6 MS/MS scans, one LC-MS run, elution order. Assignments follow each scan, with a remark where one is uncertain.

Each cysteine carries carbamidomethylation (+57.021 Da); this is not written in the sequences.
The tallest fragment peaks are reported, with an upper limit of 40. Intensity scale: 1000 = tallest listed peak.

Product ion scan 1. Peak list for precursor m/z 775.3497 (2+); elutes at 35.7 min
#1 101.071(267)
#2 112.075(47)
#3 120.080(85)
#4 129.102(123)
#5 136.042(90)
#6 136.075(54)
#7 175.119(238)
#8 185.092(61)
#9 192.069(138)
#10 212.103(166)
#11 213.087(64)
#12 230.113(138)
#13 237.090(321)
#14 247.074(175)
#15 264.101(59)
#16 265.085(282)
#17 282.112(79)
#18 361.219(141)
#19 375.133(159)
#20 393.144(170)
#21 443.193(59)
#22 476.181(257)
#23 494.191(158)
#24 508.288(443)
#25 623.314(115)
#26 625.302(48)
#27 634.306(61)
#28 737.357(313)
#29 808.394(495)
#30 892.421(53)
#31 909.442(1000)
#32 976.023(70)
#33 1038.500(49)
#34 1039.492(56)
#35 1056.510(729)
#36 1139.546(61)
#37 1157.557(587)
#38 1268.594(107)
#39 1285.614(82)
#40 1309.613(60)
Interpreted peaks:
175.119 → y1
361.219 → y3
508.288 → y4
623.314 → y5
737.357 → y6
808.394 → y7
909.442 → y8
1056.510 → y9
1157.557 → y10
1285.614 → y11
265.085 → b2
393.144 → b3
494.191 → b4
892.421 → y8-NH3
1038.500 → y9-H2O
1039.492 → y9-NH3
1139.546 → y10-H2O
1268.594 → y11-NH3
634.306 → y11-H2O^2
247.074 → b2-H2O
375.133 → b3-H2O
476.181 → b4-H2O
136.042 → a1
237.090 → a2
212.103 → internal-TQ-H2O
230.113 → internal-TQ
101.071 → Imm-Q
120.080 → Imm-F
Assignment: M[Dioxidation]TQTFTANDFSVR
Estimated confidence: fairly high
Matched intensity: 89%

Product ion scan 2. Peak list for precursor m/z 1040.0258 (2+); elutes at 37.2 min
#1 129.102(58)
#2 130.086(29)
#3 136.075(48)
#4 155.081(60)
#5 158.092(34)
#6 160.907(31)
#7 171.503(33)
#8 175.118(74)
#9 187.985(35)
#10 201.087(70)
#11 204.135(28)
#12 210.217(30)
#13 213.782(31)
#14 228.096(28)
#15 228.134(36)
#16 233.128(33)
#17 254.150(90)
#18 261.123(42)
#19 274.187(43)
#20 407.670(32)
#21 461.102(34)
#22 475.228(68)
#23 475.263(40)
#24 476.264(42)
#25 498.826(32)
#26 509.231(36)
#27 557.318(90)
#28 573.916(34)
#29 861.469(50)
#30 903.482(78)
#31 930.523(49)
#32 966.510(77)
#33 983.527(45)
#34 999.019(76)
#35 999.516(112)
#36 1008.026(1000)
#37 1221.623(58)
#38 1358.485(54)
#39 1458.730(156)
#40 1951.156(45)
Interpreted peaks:
175.118 → y1
274.187 → y2
475.263 → y4
1221.623 → y11
155.081 → b2
254.150 → b3
557.318 → b5
158.092 → y1-NH3
1458.730 → y14-CH4SO
1008.026 → parent-CH4SO^2
136.075 → Imm-Y
Assignment: [Delta:H(2)C(2)]-GAVFRPGM[Oxidation]YEVGGQINSVR
Estimated confidence: very low
Close rivals: [Delta:H(2)C(2)]-GAVFRP[Oxidation]GMYEVGGQINSVR [very low]
These differ only in where the modification sits.

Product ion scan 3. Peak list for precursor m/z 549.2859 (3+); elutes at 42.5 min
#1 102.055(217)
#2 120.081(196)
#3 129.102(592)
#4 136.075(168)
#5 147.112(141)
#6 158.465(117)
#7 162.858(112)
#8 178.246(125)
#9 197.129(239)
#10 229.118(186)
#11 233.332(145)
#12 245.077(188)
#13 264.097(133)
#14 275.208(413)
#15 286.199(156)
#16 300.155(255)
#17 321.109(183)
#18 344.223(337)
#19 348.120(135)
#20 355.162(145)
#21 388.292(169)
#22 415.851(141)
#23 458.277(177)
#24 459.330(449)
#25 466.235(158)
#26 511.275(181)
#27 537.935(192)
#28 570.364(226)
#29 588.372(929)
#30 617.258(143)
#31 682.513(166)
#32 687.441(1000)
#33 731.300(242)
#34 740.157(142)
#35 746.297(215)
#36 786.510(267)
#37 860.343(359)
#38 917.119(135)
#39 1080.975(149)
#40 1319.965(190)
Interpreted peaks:
147.112 → y1
275.208 → y2
388.292 → y3
459.330 → y4
588.372 → y5
687.441 → y6
344.223 → y6^2
786.510 → y7
458.277 → y8^2
511.275 → y13^3
355.162 → b3
731.300 → b6
860.343 → b7
129.102 → y1-H2O
570.364 → y5-H2O
229.118 → internal-EV
245.077 → internal-DE
300.155 → internal-VEA
617.258 → internal-PE[Methyl]NFD
746.297 → internal-PE[Methyl]NFDE
102.055 → Imm-E
120.081 → Imm-F
Assignment: NPE[Methyl]NFDEVVEALKK
Estimated confidence: medium

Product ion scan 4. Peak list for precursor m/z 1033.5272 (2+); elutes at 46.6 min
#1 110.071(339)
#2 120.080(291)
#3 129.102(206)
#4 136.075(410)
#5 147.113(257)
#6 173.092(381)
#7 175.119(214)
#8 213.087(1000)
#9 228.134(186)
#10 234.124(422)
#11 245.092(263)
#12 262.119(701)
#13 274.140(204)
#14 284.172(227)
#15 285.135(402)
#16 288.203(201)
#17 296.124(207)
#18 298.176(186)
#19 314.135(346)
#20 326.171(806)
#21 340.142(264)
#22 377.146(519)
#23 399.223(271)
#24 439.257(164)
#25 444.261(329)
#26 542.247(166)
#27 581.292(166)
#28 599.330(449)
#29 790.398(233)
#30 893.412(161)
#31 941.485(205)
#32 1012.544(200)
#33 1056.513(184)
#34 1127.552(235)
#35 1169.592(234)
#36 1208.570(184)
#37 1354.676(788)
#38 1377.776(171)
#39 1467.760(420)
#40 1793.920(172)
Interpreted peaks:
147.113 → y1
599.330 → y4
941.485 → y7
1056.513 → y8
1169.592 → y9
1354.676 → y11
173.092 → b2
274.140 → b3
129.102 → y1-H2O
444.261 → y3-H2O
581.292 → b6-H2O
296.124 → internal-TPD-H2O
314.135 → internal-TPD
326.171 → internal-PDI
399.223 → internal-DIIG
439.257 → internal-PDII
110.071 → Imm-H
Assignment: TATPDIIGQLDDNIHW[Oxidation]IK
Estimated confidence: very low

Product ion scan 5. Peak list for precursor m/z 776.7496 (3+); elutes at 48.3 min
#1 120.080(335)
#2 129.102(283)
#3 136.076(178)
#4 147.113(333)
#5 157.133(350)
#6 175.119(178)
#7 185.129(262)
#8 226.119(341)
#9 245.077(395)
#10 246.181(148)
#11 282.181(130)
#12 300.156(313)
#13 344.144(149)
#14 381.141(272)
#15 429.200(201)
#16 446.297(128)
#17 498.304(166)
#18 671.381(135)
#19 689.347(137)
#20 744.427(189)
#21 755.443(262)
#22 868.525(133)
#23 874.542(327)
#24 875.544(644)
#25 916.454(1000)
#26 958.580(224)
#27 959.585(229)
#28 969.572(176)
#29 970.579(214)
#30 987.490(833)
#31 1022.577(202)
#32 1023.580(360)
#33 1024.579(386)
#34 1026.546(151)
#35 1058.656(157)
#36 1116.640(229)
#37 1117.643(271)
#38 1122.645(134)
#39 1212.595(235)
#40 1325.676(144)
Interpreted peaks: nothing assigned
Assignment: unassigned

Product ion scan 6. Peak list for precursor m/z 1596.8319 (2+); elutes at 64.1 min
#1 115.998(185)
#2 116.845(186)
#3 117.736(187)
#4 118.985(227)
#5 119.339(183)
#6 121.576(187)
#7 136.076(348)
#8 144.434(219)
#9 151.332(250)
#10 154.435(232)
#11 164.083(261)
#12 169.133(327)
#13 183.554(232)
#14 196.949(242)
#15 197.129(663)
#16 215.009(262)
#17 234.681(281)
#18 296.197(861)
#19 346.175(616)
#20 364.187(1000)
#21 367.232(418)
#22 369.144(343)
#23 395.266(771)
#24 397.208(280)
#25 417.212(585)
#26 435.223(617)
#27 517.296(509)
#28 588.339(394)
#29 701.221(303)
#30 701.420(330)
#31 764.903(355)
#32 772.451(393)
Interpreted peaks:
517.296 → y5
588.339 → y6
701.420 → y7
772.451 → y8
364.187 → b3
346.175 → b3-H2O
296.197 → internal-PVV
367.232 → internal-APVV
395.266 → internal-PVVV
417.212 → internal-VYPG
435.223 → internal-SYLA
136.076 → Imm-Y
Assignment: ISYLAPVVVYPGQDEM[Oxidation]LALTENALAALEGK with an M+1 precursor
Estimated confidence: low
Close rivals: ISYLAPVVVYP[Oxidation]GQDEMLALTENALAALEGK with an M+1 precursor [very low]
These differ only in where the modification sits.

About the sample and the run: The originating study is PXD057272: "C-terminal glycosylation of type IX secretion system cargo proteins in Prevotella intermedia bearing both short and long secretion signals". Material from Prevotella intermedia ATCC 25611 = DSM 20706 was analysed. Sample conditions: strain: ATCC 25611; medium: brain-heart infusion and tryptic soy broth with hemin, vitamin K and cysteine; time: 24 h growth. The proteins underwent trypsin digestion. The spectra were recorded on Orbitrap Fusion Lumos.